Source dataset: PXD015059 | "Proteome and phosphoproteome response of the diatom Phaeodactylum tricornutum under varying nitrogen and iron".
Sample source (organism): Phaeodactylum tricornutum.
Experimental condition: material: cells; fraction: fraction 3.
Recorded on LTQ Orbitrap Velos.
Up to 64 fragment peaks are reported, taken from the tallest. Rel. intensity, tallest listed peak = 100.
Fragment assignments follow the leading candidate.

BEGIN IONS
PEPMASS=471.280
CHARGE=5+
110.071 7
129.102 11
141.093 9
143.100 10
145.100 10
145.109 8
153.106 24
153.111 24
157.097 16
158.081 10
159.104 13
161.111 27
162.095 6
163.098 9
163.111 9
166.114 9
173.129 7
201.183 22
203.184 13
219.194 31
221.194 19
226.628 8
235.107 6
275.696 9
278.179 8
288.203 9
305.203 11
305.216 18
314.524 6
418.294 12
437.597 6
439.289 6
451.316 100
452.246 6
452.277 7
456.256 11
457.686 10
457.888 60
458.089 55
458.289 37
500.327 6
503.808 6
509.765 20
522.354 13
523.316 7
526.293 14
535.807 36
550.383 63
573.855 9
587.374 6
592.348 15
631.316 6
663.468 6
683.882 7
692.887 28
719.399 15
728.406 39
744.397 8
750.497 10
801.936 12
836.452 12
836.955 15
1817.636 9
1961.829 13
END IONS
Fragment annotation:
y2²⁺: 275.696
intact tag: 305.216
y1: 451.316
b1: 452.246
b4²⁺: 535.807
y2: 550.383
b5²⁺: 592.348
y3: 663.468
b8-H2O²⁺: 683.882
b8²⁺: 692.887
b9-H2O²⁺: 719.399
b9²⁺: 728.406
y4: 750.497
b10²⁺: 801.936
b11-H2O²⁺: 836.452
b11-H2O²⁺ M+1: 836.955
Likeliest peptide: (+304.21)-M(+15.99)GK(+304.21)ELGSGAFSIVK(+304.21)
Reliability: 0.99
Molecular formula: C84[13C]21H178N25[15N]3O29S
Theoretical neutral mass: 2351.3651 Da
Explained intensity: 37%
Bonds covered: 9 of 13
Precursor neutral mass: 2351.364 Da
Order not fixed by the main ion series: G2-E4, G6-G8